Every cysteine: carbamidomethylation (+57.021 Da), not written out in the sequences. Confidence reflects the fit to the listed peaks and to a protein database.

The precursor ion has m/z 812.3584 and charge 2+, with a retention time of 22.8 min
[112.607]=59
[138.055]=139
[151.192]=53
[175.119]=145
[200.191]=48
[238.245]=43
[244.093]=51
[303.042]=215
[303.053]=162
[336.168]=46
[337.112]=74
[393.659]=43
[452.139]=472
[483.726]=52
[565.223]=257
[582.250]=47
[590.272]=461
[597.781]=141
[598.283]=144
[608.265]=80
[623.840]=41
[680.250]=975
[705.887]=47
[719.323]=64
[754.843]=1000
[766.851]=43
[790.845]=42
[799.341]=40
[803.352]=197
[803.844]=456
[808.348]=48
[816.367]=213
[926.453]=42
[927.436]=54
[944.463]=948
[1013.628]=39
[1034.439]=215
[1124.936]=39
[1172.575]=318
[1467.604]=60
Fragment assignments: no assignments
Rank 1: no confident match

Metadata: Taxonomy: Homo sapiens. Anti-HA immunoprecipitation of HA-RelA from U2OS lysates, trypsin digestion, TiO2 phosphopeptide enrichment; nanoLC C18 80 min gradient on Q Exactive HF, DDA top 10; Progenesis QI label-free, MASCOT/Proteome Discoverer search. Conditions of this sample: strain: U2OS expressing HA-RelA; material: HA-RelA immunoprecipitate from cell lysate; genotype: stable HA-RelA expression; extract: TiO2 phosphopeptide enrichment; medium: DMEM with 10% fetal bovine serum. Proteolytic enzyme: trypsin. Measured on Q Exactive HF (CID).